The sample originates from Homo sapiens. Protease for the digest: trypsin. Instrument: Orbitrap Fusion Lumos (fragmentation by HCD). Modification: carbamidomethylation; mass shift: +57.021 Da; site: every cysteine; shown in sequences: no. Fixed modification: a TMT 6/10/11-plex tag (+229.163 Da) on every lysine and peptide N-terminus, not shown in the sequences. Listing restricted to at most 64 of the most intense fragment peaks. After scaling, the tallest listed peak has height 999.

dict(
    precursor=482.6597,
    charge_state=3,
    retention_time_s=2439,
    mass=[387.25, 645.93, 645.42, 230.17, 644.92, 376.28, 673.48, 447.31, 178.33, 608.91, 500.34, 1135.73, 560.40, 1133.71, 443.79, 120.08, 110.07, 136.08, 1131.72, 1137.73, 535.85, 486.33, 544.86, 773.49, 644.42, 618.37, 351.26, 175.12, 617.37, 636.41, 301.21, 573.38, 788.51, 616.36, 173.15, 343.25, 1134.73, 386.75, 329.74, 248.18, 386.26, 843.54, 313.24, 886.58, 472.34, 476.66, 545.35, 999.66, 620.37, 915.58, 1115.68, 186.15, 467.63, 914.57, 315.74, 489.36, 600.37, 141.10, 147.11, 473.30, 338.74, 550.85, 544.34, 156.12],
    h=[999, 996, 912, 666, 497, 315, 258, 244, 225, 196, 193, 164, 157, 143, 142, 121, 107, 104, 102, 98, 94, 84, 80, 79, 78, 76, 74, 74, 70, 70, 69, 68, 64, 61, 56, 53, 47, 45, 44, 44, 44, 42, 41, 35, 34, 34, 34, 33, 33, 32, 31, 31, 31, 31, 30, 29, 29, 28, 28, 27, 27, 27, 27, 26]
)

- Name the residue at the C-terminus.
  Lysine [K].

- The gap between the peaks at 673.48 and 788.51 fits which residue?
  The gap equals 115.03 and corresponds to aspartate (D), which has a residue mass of 115.03.

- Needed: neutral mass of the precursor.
  1444.957 Da. Working: subtract the proton mass 1.00728 from the m/z, then multiply by 3.

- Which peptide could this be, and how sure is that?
  AKDILAK - almost certain, 99%

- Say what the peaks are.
  y1 (376.28), y2 (447.31), y3 (560.40), y4 (673.48), y5 (788.51), y6++ (573.38), b1 (301.21), b2++ (329.74), b3 (773.49), b3++ (387.25), b4 (886.58), b4++ (443.79), b5 (999.66), b5++ (500.34), b6++ (535.85), precursor-H2O+++ (476.66), tag ion (230.17)

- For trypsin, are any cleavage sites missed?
  1, on the C-terminal side of K2.

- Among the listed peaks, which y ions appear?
  y1, y2, y3, y4, y5 and y6.